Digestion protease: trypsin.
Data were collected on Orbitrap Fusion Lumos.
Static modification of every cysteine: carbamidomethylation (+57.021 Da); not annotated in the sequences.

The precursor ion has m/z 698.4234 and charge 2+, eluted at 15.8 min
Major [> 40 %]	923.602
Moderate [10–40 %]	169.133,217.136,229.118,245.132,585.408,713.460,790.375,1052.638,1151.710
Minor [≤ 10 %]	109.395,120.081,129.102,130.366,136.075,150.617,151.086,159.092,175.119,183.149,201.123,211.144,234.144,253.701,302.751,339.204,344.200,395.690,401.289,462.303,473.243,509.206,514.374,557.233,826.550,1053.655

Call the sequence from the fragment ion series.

With a charge of 2+, the precursor at m/z 698.4234 amounts to 1394.832 Da as a neutral molecule.

Beginning at water plus a proton (19.018), read the y ions from the C-terminus:
y1 175.119: +156.101 = R
y3 401.289: +226.170 = possibly L/I + L/I
y4 514.374: +113.085 = L/I
y5 585.408: +71.034 = A
y6 713.460: +128.052 = Q
y7 826.550: +113.090 = L/I
y8 923.602: +97.052 = P
y9 1052.638: +129.036 = E
y10 1151.710: +99.072 = V
The whole peptide (MH+) lies 244.13 above the last y ion, matching maybe F + P, or L/I + M; order not shown

b ions, from the N-terminus, starting at a proton (1.007):
b2 245.132: +244.125 = maybe F + P, or L/I + M; order not shown
b3 344.200: +99.068 = V
b4 473.243: +129.043 = E

Reading, N- to C-terminus: (244.125 Da)VEPLQAL(226.170 Da)R (unresolved stretches are given as masses). Mass does not tell L from I, so L stands for either.

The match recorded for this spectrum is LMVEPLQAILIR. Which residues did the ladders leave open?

The gap of 244.125 is LM, calculated 244.125.
The gap of 226.170 is LI, calculated 226.168.
Its calculated mass is 1394.832 Da, and the precursor gives 1394.832.

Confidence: very strong
Assignments: y1 at 175.119, y3 at 401.289, y4 at 514.374, y5 at 585.408, y6 at 713.460, y7 at 826.550, y8 at 923.602, y8++ at 462.303, y9 at 1052.638, y10 at 1151.710, b2 at 245.132, b3 at 344.200, b4 at 473.243, a2 at 217.136, int. PL-CO at 183.149, int. VE-CO at 201.123, int. PL at 211.144, int. VE at 229.118, int. PLQ at 339.204